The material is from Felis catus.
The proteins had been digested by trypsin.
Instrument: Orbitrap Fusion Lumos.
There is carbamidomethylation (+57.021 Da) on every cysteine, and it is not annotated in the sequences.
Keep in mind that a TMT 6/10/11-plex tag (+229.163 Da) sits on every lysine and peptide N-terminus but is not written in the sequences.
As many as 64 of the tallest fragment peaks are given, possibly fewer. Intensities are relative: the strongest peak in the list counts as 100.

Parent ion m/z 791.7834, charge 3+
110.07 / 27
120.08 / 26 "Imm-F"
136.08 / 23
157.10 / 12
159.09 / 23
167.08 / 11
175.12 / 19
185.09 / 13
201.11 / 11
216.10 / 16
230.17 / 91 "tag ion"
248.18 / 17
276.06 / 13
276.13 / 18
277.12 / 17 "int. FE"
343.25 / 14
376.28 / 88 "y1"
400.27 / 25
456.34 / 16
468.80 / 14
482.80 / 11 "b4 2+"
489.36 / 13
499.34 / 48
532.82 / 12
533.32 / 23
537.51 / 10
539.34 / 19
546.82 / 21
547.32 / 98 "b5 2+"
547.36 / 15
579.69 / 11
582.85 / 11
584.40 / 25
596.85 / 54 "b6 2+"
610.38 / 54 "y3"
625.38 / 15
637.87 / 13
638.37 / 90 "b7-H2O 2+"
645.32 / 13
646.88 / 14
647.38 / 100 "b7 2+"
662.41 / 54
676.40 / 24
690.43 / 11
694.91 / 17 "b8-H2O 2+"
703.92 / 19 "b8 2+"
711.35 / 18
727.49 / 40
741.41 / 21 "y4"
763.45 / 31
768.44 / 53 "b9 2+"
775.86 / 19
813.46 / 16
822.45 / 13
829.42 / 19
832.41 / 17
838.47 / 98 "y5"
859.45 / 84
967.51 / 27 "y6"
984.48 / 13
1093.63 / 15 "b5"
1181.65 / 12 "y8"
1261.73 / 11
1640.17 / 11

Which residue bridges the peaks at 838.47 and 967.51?
Peak-to-peak difference 129.04; matches glutamate (E), residue mass 129.04.

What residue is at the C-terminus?
K, lysine.

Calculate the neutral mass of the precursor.
2372.328 Da, found by subtracting 1.00728 from the m/z and multiplying the difference by 3.

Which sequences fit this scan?
KETFEVTLEPMSFK - very high, 99%